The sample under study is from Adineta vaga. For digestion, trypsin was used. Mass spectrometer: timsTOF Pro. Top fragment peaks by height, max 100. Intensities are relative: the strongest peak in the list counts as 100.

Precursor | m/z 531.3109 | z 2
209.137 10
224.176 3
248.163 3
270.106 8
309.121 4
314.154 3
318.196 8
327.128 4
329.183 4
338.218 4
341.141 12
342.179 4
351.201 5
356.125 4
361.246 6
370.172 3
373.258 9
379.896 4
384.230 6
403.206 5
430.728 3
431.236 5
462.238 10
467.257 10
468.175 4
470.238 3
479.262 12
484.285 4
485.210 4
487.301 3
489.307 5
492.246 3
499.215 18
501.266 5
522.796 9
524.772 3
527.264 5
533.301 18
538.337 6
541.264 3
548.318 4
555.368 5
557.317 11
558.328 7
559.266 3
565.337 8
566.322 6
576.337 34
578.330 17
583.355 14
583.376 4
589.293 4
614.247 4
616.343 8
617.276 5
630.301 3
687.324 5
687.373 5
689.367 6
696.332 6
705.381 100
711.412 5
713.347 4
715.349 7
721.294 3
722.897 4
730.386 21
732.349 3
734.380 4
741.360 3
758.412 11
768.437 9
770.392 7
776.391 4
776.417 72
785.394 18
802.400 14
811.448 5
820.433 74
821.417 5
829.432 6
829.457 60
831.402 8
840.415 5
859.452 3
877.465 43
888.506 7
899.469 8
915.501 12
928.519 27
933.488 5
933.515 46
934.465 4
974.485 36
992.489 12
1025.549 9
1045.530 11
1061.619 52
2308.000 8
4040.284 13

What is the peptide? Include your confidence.
#1 KLNQVQGFK (confidence 0.99)

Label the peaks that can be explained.
351.201 = y3; 479.262 = y4; 578.330 = y5; 820.433 = y7; 933.515 = y8; 467.257 = y8++; 484.285 = b4; 583.355 = b5; 711.412 = b6; 768.437 = b7; 915.501 = b8; 462.238 = y4-NH3; 689.367 = y6-NH3; 224.176 = b2-H2O; 338.218 = b3-H2O; 565.337 = b5-H2O; 566.322 = b5-NH3; 522.796 = p-NH3++; 342.179 = int. NQV; 470.238 = int. NQVQ

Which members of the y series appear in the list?
y3, y4, y5, y7 and y8.

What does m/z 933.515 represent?
The ion y8 gives the peak at m/z 933.515; it corresponds to the last 8 residues (LNQVQGFK), charge 1+.